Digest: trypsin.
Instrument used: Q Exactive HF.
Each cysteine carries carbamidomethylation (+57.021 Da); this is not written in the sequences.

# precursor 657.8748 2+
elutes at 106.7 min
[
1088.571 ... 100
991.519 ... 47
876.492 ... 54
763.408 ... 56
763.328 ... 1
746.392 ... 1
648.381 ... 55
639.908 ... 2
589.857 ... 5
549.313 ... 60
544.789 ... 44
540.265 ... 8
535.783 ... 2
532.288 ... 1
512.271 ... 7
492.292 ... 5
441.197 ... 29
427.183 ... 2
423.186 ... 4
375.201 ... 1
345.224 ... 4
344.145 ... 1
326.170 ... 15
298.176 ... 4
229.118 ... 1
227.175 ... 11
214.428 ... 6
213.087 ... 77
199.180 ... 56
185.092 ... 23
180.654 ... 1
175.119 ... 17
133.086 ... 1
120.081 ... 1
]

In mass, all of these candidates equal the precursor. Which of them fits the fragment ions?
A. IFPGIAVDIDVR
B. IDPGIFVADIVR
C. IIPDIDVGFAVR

Answer: C

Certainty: almost certain, 99%
Fragment annotation:
1088.571  y10
213.087  PD internal
549.313  y5
199.180  a2
763.408  y7
648.381  y6
876.492  y8
991.519  y9
544.789  y10^2+
441.197  PDID internal
185.092  PD-CO internal
175.119  y1
326.170  IPD internal
227.175  b2
540.265  PDIDV internal
492.292  y4
345.224  y3
535.783  y10-H2O^2+
229.118  DI internal
120.081  immonium F
375.201  VGFA internal
344.145  DID internal
532.288  y5-NH3